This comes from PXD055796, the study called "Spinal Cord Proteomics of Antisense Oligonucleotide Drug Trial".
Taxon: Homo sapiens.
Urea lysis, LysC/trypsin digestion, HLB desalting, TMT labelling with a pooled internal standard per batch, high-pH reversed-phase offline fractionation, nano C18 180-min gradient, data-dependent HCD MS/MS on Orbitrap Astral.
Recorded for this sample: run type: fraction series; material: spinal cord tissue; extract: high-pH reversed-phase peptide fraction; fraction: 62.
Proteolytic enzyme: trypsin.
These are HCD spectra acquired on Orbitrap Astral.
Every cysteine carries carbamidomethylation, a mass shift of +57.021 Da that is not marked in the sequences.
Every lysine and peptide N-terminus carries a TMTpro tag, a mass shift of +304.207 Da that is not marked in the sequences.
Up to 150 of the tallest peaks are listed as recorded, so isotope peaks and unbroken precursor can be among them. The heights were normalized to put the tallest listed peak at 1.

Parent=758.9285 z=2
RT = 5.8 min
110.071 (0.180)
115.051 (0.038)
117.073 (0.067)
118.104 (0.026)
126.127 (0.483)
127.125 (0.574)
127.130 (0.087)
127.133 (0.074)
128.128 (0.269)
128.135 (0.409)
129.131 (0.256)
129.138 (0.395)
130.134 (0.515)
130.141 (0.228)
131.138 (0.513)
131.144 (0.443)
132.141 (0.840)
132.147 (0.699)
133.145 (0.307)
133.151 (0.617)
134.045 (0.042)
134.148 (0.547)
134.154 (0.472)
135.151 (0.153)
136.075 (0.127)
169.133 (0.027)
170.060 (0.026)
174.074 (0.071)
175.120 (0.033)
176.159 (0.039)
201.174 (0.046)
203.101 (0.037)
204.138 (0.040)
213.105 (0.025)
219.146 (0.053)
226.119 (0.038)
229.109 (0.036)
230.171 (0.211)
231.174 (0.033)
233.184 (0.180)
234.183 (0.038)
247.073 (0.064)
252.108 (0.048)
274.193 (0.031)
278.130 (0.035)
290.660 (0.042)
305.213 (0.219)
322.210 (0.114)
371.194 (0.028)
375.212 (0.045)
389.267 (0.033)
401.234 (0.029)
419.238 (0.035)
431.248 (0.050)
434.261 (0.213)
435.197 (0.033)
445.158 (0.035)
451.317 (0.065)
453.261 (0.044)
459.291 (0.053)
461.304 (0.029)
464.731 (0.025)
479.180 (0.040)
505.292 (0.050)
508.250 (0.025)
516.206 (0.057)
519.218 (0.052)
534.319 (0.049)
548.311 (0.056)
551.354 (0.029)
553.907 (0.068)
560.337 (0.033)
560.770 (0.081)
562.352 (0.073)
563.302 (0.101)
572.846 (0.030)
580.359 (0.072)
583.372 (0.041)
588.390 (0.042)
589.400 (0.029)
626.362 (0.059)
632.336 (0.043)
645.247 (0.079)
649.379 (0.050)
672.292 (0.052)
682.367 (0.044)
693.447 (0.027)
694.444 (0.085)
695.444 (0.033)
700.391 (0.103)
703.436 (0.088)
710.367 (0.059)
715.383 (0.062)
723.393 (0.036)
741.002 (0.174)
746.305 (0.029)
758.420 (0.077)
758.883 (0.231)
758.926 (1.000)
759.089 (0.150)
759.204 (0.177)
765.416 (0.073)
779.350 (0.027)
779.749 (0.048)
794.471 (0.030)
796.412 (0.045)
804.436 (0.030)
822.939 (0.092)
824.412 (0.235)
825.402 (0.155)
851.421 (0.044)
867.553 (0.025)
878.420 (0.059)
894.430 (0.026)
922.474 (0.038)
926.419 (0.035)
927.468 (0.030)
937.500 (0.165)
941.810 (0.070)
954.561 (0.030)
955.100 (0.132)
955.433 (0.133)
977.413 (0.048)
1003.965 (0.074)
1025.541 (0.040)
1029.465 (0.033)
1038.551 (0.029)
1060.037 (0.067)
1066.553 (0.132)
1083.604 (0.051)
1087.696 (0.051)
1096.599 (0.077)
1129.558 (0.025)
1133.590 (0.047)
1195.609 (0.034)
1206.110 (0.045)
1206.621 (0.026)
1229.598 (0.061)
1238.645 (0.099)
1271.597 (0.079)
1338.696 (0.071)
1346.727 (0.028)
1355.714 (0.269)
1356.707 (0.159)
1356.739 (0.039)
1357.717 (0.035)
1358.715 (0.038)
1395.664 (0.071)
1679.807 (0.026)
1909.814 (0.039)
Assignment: EEFNIEK
Match probability: 95%
Modifications: only the fixed ones
Elemental formula: C56[13C]14H111N11[15N]4O21
Matched intensity: 60%
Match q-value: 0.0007
Ion assignments: {"451.317": "y1", "580.359": "y2", "693.447": "y3", "954.561": "y5", "1083.604": "y6", "434.261": "b1", "563.302": "b2", "710.367": "b3", "824.412": "b4", "937.500": "b5", "1066.553": "b6", "562.352": "y2-H2O", "682.367": "a3", "1038.551": "a6", "758.926": "precursor++", "305.213": "whole tag", "126.127": "tag reporter", "127.125": "tag reporter", "127.130": "tag reporter", "127.133": "tag reporter", "128.128": "tag reporter", "128.135": "tag reporter", "129.131": "tag reporter", "129.138": "tag reporter", "130.134": "tag reporter", "130.141": "tag reporter", "131.138": "tag reporter", "131.144": "tag reporter", "132.141": "tag reporter", "132.147": "tag reporter", "133.145": "tag reporter", "133.151": "tag reporter", "134.148": "tag reporter", "134.154": "tag reporter", "135.151": "tag reporter"}